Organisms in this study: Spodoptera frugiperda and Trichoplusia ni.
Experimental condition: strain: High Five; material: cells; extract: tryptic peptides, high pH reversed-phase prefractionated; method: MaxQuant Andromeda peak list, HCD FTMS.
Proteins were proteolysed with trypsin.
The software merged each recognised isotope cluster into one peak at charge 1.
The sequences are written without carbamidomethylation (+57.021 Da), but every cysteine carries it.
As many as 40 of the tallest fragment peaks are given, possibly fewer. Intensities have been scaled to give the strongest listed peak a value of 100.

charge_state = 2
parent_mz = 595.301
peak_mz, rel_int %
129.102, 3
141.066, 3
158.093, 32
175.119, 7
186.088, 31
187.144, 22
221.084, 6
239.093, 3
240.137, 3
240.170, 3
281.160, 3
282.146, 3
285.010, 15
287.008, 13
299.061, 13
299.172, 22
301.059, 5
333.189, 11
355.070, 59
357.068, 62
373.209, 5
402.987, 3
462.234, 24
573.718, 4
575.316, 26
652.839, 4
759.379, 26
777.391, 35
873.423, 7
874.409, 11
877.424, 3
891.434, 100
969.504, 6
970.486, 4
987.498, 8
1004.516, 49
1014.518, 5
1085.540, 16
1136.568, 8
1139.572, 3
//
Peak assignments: y_1 +R at 175.119, y_3 +SA at 333.189, y_4 +E at 462.234, y_5 +L at 575.316, y_6 +W(+15.99) at 777.391, y_7 +N at 891.434, y_8 +L at 1004.516, b_2 +NA at 186.088, b_3 +L at 299.172, y_6-H2O at 759.379, y_7-H2O at 873.423, y_7-NH3 at 874.409, y_8-NH3 at 987.498, b_3-H2O at 281.160, b_3-NH3 at 282.146, a_2 at 158.093
Proposed peptide: NALNW(+15.99)LESAR (confidence 90%)
Formula: C51H80N16O17; Intensity explained: 59%; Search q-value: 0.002; Neutral mass: 1188.587 Da; Residues the ladder does not order: N1-A2, S8-A9